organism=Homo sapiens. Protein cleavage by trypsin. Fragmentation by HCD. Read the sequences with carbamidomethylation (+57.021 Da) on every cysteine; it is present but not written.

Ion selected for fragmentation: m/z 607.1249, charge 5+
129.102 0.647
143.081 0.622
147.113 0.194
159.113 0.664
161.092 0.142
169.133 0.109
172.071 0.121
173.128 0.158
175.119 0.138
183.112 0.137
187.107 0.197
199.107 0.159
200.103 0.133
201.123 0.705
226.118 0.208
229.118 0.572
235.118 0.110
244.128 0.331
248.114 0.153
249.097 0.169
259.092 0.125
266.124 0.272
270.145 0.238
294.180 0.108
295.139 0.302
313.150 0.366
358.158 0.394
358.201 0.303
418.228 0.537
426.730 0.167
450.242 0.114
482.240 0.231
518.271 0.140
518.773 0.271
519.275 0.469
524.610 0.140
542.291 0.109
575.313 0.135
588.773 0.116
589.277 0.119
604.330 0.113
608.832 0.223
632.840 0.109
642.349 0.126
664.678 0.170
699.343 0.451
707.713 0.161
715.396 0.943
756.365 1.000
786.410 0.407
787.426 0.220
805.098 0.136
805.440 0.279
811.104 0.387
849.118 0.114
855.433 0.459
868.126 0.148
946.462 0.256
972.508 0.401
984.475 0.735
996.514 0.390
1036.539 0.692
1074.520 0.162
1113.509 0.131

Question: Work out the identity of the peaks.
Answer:
y1-H2O 129.102
b1 143.081
y1 147.113
internal-SV-CO 159.113
y3++ 161.092
internal-GN 172.071
internal-VT-CO 173.128
internal-VT-H2O 183.112
internal-SV 187.107
internal-PT 199.107
internal-VT 201.123
b2-H2O 226.118
internal-PH 235.118
b2 244.128
b3-H2O 313.150
y7++ 358.201
y4 418.228
y8++ 426.730
internal-KPHS 450.242
internal-PHSVP 518.271
y10++ 518.773
y5 519.275
y15+++ 524.610
y11++ 575.313
y19+++ 664.678
y7 715.396
y15++ 786.410
y23+++ 811.104
y24+++ 849.118
y25+++ 868.126
y19++ 996.514
y10 1036.539

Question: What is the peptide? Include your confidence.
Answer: [Carbamyl]-VTSVGNPTIKPHSVPSHTLPSHPVTPSSK
How sure: 0.99
Close rivals: none close

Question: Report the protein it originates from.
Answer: Rho guanine nucleotide exchange factor 7 (ARHGEF7, Q14155), residues 579 to 607.